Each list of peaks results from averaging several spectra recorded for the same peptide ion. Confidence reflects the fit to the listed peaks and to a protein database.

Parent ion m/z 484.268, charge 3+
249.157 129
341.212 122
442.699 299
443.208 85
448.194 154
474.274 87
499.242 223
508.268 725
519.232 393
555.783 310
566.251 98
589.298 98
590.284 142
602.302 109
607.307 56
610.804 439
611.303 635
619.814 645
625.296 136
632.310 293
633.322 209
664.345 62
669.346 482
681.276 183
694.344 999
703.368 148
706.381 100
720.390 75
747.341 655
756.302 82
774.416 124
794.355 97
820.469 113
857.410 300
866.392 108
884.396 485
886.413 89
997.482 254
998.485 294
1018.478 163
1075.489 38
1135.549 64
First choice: IVQLLHDIAEDGK (prob. 0.99)
Mods: none | Theoretical neutral mass: 1449.7827 Da | Bonds covered: 9 of 12
Ion assignments: 448.19 y4+; 519.23 y5+; 632.31 y6+; 747.34 y7+; 884.40 y8+; 442.70 y8++; 997.48 y9+; 499.24 y9++; 555.78 y10++; 619.81 y11++; 669.35 y12++; 341.21 b3+; 866.39 y8-H2O+; 610.80 y11-H2O++; 611.30 y11-NH3++; 443.21 y8++ iso1; 633.32 y6+ iso1; 998.49 y9+ iso1

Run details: Source species: Zea mays. Note that fragmentation was by CID.